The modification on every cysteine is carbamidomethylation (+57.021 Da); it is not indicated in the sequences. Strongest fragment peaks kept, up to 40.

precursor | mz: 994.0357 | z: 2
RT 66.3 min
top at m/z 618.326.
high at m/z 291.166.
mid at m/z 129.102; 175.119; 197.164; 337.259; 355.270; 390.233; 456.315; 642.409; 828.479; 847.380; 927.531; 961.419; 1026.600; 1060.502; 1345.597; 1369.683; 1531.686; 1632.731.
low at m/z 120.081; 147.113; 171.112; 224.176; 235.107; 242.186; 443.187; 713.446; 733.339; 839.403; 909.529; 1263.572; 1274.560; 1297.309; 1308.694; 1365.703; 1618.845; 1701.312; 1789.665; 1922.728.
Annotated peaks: 147.113 (y1) | 291.166 (y3) | 390.233 (y4) | 618.326 (y6) | 1060.502 (y10) | 242.186 (b2) | 355.270 (b3) | 456.315 (b4) | 642.409 (b6) | 713.446 (b7) | 828.479 (b8) | 1026.600 (b10) | 129.102 (y1-H2O) | 224.176 (b2-H2O) | 337.259 (b3-H2O) | 909.529 (b9-H2O) | 171.112 (internal VA) | 443.187 (internal VNND)
Sequences that fit:
1. KLITSVADVVNNDPMVGSK (0.99)
PTMs: none | Chemical formula: C85H147N23O29S | Monoisotopic mass: 1986.0456 Da | From protein: Glycogen phosphorylase, liver form (PYGL, P06737) | Order not fixed by the main ion series: K1-L2, S5-V6, N11-D13, P14-M15, G17-S18

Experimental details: Biological source: Homo sapiens. The technique used to fragment the peptides was HCD.